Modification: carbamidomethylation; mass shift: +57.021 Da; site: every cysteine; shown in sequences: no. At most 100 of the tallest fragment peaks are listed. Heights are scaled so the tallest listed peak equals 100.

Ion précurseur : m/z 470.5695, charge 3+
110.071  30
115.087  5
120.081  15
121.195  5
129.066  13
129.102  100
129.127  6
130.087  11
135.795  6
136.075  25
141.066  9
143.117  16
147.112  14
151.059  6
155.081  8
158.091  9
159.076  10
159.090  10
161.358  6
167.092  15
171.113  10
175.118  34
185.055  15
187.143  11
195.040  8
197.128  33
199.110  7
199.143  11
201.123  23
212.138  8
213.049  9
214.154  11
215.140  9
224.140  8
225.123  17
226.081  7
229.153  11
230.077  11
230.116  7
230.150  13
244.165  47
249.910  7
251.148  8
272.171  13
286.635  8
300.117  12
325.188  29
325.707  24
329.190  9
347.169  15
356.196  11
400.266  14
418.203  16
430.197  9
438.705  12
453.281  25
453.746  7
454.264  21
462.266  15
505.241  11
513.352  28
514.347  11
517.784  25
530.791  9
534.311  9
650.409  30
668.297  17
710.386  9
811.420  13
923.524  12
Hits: {"DNEQCLHIRPK": "firm"}
Backbone bonds with an ion: 7 of 10; Measured neutral mass: 1408.687 Da
Peaks accounted for:
ion	m/z
Imm-H	110.071
y1-H2O+	129.102
y1-NH3+	130.087
y1+	147.112
b2-NH3+	213.049
b2+	230.077
y2+	244.165
y5++	325.707
y3+	400.266
y7++	462.266
y4+	513.352
y8-NH3++	517.784
y5+	650.409
y7+	923.524

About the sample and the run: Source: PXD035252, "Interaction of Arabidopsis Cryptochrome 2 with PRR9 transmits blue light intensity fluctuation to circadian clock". In terms of species, the sample is from Arabidopsis thaliana. Two-week-old PRR9:PRR9-GFP seedlings, 5 h blue light; GFP-Trap immunoprecipitation, on-bead trypsin digestion; 20 cm EASY-Spray C18 nanoLC, 75 min gradient; Orbitrap Fusion Lumos DDA with HCD; Proteome Discoverer 2.4 with phosphorylation as variable modification. Sample details: genotype: PRR9:PRR9-GFP transgenic; material: seedlings; treatment: blue light 40 µmol m-2 s-1; time: 5 h blue light from ZT0 (ZT5); medium: MS medium with 3% sucrose; extract: GFP-Trap immunoprecipitation of PRR9-GFP, on-bead trypsin digest. Cleaved with trypsin. Mass spectrometer Orbitrap Fusion Lumos, fragmentation HCD.